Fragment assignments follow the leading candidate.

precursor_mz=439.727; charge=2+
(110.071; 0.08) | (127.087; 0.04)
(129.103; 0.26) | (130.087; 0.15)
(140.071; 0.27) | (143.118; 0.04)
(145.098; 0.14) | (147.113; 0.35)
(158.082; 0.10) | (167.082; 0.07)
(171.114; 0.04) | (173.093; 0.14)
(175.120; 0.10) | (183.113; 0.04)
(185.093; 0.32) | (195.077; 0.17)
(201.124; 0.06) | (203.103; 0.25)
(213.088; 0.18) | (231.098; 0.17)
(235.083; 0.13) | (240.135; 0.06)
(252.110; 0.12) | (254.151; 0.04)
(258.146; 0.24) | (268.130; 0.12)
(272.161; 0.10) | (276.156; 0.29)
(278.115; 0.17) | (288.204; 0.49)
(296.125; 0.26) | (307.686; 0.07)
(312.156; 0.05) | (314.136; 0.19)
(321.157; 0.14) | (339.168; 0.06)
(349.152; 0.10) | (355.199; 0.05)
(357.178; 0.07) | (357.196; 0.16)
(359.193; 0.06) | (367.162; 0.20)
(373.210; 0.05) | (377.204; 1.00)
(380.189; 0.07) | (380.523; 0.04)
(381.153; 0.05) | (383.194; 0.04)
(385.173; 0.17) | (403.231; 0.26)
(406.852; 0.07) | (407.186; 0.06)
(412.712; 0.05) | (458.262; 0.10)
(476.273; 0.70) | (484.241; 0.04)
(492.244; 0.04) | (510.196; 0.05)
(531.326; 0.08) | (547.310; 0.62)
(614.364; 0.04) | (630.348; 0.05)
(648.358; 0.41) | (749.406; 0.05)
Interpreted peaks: 129.103 y1-H2O; 130.087 y1-NH3; 143.118 internal AV-CO; 145.098 internal TA-CO; 147.113 y1; 171.114 internal AV; 173.093 internal TA; 183.113 internal VT-H2O; 201.124 internal VT; 203.103 a2; 213.088 b2-H2O; 231.098 b2; 254.151 internal TAV-H2O; 258.146 y2-H2O; 272.161 internal TAV; 276.156 y2; 314.136 b3-H2O; 359.193 y3-H2O; 373.210 internal TTAV; 377.204 y3; 385.173 b4-H2O; 458.262 y4-H2O; 476.273 y4; 484.241 b5-H2O; 547.310 y5; 630.348 y6-H2O; 648.358 y6; 749.406 y7
Call: ETTAVTEK - secure, 99%
Modifications: none
Chemical formula: C36H63N9O16
Share of listed intensity explained: 58%
Bond coverage: 7 of 7
Source protein: Titin (TTN, Q8WZ42)
Residues: 1041-1048
Organism: Homo sapiens
Residues whose order the peaks leave open: none

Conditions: Sample source (organism): Homo sapiens. Digested with trypsin. MS/MS fragmentation: HCD.